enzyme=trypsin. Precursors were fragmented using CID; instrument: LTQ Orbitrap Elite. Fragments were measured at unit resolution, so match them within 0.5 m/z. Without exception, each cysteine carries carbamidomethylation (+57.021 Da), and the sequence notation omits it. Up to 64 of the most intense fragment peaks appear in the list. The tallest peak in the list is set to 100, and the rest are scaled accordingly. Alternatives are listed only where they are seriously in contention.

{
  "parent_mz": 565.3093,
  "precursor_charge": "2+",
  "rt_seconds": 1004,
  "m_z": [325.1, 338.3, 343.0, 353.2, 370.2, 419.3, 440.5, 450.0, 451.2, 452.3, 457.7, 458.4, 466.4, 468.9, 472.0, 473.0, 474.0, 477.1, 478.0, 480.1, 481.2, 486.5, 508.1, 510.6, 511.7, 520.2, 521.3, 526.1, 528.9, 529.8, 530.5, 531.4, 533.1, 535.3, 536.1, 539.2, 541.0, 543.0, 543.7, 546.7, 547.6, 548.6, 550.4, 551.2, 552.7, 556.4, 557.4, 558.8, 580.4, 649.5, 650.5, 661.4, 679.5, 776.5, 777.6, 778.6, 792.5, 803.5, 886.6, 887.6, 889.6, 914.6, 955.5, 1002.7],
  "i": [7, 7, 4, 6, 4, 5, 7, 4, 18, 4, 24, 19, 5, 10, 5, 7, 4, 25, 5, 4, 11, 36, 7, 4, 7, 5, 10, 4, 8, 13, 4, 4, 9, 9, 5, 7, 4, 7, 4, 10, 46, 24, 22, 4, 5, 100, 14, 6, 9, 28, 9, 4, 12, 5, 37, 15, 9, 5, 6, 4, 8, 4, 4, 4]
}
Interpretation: ASGHQVVIYR 99%
Theoretical neutral mass: 1128.6040 Da; Error: +0.0 ppm; Matched intensity: 51%; Backbone bonds with an ion: 9 of 9; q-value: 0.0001
Peak annotations: 338.3 y2; 353.2 b4; 451.2 y3; 452.3 y3 M+1; 457.7 y7 2+; 481.2 b5; 486.5 y8 2+; 529.8 y9 2+; 550.4 y4; 556.4 prec-H2O 2+; 580.4 b6; 649.5 y5; 650.5 y5 M+1; 661.4 b7-H2O; 679.5 b7; 777.6 y6; 778.6 y6 M+1; 792.5 b8; 914.6 y7; 955.5 b9